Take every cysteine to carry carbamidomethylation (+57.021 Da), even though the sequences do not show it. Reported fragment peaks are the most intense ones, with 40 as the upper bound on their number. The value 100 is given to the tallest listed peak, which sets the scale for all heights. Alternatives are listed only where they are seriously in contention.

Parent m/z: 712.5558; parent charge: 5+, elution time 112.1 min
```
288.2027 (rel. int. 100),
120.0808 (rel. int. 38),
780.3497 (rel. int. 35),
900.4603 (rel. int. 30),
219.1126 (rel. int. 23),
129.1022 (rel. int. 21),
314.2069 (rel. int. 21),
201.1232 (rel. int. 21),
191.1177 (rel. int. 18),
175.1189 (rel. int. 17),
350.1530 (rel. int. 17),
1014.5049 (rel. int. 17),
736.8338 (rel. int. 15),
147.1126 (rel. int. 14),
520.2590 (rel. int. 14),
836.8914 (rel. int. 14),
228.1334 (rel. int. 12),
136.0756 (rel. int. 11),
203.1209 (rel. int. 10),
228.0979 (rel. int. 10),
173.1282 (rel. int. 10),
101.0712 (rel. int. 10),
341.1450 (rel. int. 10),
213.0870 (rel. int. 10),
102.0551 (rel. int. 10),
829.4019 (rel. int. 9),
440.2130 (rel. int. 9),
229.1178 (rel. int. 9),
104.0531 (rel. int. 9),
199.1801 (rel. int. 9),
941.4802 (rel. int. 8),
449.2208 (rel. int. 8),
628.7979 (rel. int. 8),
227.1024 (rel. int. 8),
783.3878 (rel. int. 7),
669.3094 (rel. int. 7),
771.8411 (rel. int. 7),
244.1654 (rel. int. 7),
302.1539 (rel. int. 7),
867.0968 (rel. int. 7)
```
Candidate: FAMVAPDVQIEDGKGTILISSEEGETEANNHKK isolated at M+1 (confidence 90%)
Chemical formula: C152H245N41O55S; Monoisotopic mass: 3556.7355 Da; Explained intensity: 51%; Cleavages seen: 12 of 32; From protein: SUMO-activating enzyme subunit 2 (UBA2, Q9UBT2); Neutral mass: 3557.743 Da (M+1 peak); Order not shown by the fragments: F1-A2, P6-Q9, E11-L18, S21-E22, E23-E25, T26-K32
Marked peaks: 120.0808 (immonium F), 780.3497 (y14++), 219.1126 (b2+), 129.1022 (y1-H2O+), 314.2069 (int(LIS)), 191.1177 (a2+), 350.1530 (b3+), 736.8338 (y13++), 147.1126 (y1+), 520.2590 (b5+), 836.8914 (y15++), 101.0712 (immonium Q), 102.0551 (immonium E), 829.4019 (y23+++), 440.2130 (int(PDVQ)), 104.0531 (immonium M), 941.4802 (y8+), 449.2208 (b4+), 628.7979 (y11++), 771.8411 (y14-NH3++), 302.1539 (int(AMV)), 867.0968 (y24+++)

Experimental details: Source organism: Homo sapiens. The protease used was trypsin. Acquired with HCD fragmentation.